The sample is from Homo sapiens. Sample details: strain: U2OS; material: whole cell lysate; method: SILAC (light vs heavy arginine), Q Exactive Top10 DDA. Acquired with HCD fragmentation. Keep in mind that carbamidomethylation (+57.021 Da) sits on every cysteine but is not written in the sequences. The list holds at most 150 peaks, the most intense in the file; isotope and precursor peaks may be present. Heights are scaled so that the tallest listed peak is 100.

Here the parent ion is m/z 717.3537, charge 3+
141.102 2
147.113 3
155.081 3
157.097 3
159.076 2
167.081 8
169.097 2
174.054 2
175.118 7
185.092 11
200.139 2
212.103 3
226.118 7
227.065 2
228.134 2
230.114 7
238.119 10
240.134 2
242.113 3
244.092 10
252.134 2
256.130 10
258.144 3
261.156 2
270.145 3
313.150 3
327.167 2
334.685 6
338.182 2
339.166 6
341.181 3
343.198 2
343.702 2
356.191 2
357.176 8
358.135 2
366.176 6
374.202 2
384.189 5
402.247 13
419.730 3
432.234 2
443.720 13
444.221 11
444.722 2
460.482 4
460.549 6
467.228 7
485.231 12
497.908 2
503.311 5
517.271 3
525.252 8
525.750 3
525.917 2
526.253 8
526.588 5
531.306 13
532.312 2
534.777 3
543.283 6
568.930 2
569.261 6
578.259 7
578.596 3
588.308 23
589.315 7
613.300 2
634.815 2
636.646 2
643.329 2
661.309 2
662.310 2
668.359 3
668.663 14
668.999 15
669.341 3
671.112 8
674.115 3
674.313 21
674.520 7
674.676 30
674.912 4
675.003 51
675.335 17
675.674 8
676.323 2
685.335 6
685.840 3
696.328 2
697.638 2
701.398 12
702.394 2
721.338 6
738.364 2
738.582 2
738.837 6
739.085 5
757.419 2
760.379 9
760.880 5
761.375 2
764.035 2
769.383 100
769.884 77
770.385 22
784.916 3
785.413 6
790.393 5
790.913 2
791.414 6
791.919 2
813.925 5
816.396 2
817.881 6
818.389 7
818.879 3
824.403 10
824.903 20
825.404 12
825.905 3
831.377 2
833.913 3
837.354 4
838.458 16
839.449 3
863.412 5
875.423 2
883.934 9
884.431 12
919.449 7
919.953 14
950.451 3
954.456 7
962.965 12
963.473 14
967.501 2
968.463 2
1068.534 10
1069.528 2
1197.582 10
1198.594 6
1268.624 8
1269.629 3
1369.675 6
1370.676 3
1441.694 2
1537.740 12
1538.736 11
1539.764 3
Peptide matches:
#1 GAPSATQPATAETQ[Deamidated]HIADQVR (confidence 99%)
PTMs: deamidation on Q14
Chemical formula: C89H144N28O34
Precursor error: -0.3 ppm
Intensity explained: 59%
Cleavages seen: 16 of 20
Protein match: Cystatin-B (CSTB, P04080)
Residues: 4-24
Species: Homo sapiens
Neutral mass: 2149.039 Da
Fragment annotation:
175.118 → y1
402.247 → y3
517.271 → y4
588.308 → y5
701.398 → y6
838.458 → y7
419.730 → y7 2+
967.501 → y8
1068.534 → y9
534.777 → y9 2+
1197.582 → y10
1268.624 → y11
634.815 → y11 2+
1369.675 → y12
685.335 → y12 2+
1537.740 → y14
769.383 → y14 2+
883.934 → y16 2+
919.449 → y17 2+
962.965 → y18 2+
226.118 → b3
313.150 → b4
384.189 → b5
485.231 → b6
613.300 → b7
950.451 → y8-NH3
676.323 → y12-H2O 2+
760.379 → y14-H2O 2+
824.403 → y15-H2O 2+
824.903 → y15-NH3 2+
875.423 → y16-NH3 2+
954.456 → y18-NH3 2+
366.176 → b5-H2O
467.228 → b6-H2O
356.191 → a5
141.102 → internal AP-CO
157.097 → internal PS-CO
159.076 → internal SA
167.081 → internal PS-H2O
169.097 → internal AP
185.092 → internal PS
200.139 → internal QV-CO
212.103 → internal TQ-H2O
228.134 → internal QV
230.114 → internal TQ
238.119 → internal APS-H2O
244.092 → internal DQ
252.134 → internal PAT-H2O
256.130 → internal APS
270.145 → internal PAT
327.167 → internal TQP
341.181 → internal PATA
357.176 → internal PSAT
589.315 → y5 isotope
685.840 → y12 2+ isotope
760.880 → y14-H2O 2+ isotope
761.375 → y14-H2O 2+ 2nd isotope
769.884 → y14 2+ isotope
770.385 → y14 2+ 2nd isotope
825.404 → y15-NH3 2+ isotope
825.905 → y15-NH3 2+ 2nd isotope
884.431 → y16 2+ isotope
919.953 → y17 2+ isotope
963.473 → y18 2+ isotope
1069.528 → y9 isotope
1198.594 → y10 isotope
1269.629 → y11 isotope
1370.676 → y12 isotope
1538.736 → y14 isotope